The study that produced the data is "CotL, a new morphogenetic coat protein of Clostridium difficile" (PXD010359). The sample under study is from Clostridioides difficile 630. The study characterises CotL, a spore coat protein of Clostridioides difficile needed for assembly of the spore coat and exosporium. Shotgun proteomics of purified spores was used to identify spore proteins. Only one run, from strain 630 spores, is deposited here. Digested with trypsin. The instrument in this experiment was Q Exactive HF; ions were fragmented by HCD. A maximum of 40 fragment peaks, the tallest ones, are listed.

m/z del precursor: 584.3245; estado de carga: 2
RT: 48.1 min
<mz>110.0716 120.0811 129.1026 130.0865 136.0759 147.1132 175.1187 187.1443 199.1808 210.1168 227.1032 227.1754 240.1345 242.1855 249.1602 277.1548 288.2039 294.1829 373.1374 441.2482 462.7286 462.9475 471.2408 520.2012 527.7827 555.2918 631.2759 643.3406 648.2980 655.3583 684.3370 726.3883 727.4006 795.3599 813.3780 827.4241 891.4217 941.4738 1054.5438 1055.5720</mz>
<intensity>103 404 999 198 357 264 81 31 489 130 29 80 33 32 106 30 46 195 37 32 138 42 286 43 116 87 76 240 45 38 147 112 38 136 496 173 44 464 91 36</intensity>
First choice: LLKEENFFK
Reliability: high
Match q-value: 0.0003
Order not shown by the fragments: none
Peak labels: F immonium (120.0811), y(1)-H2O (129.1026), y(1)-NH3 (130.0865), y(1) (147.1132), a(2) (199.1808), b(2) (227.1754), internal LK (242.1855), y(2)-NH3 (277.1548), y(2) (294.1829), internal EEN (373.1374), y(3) (441.2482), y(7)-NH3++ (462.7286), y(7)++ (471.2408), internal EENF (520.2012), y(8)++ (527.7827), y(4) (555.2918), y(5) (684.3370), b(6) (727.4006), y(6)-H2O (795.3599), y(6) (813.3780), y(7) (941.4738)